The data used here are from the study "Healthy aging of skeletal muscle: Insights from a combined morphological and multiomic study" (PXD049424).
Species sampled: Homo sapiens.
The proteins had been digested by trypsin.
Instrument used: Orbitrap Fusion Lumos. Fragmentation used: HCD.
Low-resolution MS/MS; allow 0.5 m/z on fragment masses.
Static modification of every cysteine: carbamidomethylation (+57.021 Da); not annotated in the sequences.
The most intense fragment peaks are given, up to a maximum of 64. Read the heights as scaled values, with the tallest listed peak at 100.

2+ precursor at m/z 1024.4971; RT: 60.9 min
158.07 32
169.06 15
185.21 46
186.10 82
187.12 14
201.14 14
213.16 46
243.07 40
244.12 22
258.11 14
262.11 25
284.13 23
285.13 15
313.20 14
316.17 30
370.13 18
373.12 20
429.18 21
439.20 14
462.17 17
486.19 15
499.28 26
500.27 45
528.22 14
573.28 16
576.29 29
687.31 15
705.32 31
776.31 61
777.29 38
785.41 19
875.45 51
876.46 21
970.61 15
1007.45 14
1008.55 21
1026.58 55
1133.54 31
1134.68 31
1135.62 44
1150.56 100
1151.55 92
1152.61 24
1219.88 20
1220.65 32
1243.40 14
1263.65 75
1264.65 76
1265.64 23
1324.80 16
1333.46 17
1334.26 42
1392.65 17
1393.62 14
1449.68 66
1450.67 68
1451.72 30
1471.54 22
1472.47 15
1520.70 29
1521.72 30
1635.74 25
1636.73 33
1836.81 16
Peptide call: VLAEDAGEIQFVAENAESR (firm, 99%)
Mods: none
Monoisotopic mass: 2046.9858 Da
Precursor error: -3.0 ppm
Intensity explained: 57%
Observed mass: 2046.980 Da
Annotated peaks:
158.07 → y1-NH3+
185.21 → a2+
213.16 → b2+
262.11 → y2+
284.13 → b3+
373.12 → y3-H2O+
462.17 → y4+
500.27 → a5+
528.22 → b5+
576.29 → y5+
687.31 → y6-H2O+
705.32 → y6+
776.31 → y7+
777.29 → y7+ isotope
785.41 → b8+
875.45 → y8+
876.46 → y8+ isotope
1008.55 → b10-H2O+
1026.58 → b10+
1133.54 → y10-NH3+
1150.56 → y10+
1151.55 → y10+ isotope
1263.65 → y11+
1392.65 → y12+
1393.62 → y12+ isotope
1449.68 → y13+
1450.67 → y13+ isotope
1520.70 → y14+
1521.72 → y14+ isotope
1635.74 → y15+